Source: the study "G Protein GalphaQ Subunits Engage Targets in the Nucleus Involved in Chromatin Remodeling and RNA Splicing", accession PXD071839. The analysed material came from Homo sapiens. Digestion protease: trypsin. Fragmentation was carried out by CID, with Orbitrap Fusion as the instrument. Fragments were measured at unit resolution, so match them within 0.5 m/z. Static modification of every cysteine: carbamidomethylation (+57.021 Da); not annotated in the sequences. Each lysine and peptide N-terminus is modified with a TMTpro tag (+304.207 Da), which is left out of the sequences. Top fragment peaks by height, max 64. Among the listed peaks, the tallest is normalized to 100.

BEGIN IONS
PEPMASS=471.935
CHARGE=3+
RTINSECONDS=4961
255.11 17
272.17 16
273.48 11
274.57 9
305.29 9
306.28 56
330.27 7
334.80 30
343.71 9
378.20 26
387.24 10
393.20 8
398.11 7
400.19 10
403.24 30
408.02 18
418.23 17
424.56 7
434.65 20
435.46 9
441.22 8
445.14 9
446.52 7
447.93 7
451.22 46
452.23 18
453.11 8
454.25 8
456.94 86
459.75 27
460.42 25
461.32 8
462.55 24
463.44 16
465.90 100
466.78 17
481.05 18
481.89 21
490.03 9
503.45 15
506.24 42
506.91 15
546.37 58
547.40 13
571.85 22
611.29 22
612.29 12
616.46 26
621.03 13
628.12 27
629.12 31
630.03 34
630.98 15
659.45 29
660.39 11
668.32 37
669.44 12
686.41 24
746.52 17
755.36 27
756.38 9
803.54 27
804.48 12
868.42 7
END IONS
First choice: LQLSGHAMPR, probability 0.99
Modified residues: only the fixed ones
Molecular formula: C55[13C]7H105N17[15N]2O16S
Calculated monoisotopic mass: 1412.7883 Da
Cleavages seen: 7 of 9
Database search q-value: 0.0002
Protein's organism: Homo sapiens
Observed mass: 1412.783 Da
Labelled peaks:
255.11: y2-NH3
272.17: y2
306.28: y5²⁺
330.27: b3²⁺
334.80: y6²⁺
378.20: y7²⁺
393.20: b5-H2O²⁺
403.24: y3
418.23: b1
434.65: y8²⁺
465.90: prec-H2O³⁺
506.24: b7²⁺
546.37: b2
547.40: b2 13C
571.85: b8²⁺
611.29: y5
659.45: b3
660.39: b3 13C
668.32: y6
669.44: y6 13C
746.52: b4
755.36: y7
756.38: y7 13C
803.54: b5
804.48: b5 13C
868.42: y8